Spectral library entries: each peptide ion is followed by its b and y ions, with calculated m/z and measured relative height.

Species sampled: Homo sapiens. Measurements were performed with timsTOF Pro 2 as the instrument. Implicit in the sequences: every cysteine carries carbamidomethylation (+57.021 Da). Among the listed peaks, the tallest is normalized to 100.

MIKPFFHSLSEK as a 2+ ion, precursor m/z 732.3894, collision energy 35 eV
373.2268[84] = b3,
563.3035[51] = y5,
700.3624[98] = y6,
764.4164[87] = b6,
847.4308[31] = y7,
994.4993[50] = y8,
1091.5520[100] = y9,
1101.5914[36] = b9,
1219.6470[35] = y10,
1317.6660[75] = b11

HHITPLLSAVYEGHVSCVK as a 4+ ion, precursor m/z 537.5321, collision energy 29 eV
275.1251[80] = b2,
293.6584[100] = b5++,
365.1892[36] = y6++,
489.2568[61] = b4,
493.2439[57] = y4,
539.7529[78] = y9++,
586.3096[63] = b5,
589.2872[69] = y10++,
592.3123[77] = y5,
624.8057[44] = y11++,
668.3217[49] = y12++,
699.3937[37] = b6,
729.3712[49] = y6,
781.4058[65] = y14++,
786.3927[35] = y7,
812.4777[35] = b7,
1078.4987[61] = y9,
1177.5670[44] = y10

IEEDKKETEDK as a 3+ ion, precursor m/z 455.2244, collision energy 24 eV
487.2035[44] = b4,
621.2726[56] = y5,
625.7910[100] = y10++,
749.3676[98] = y6,
877.4625[53] = y7,
992.4895[93] = y8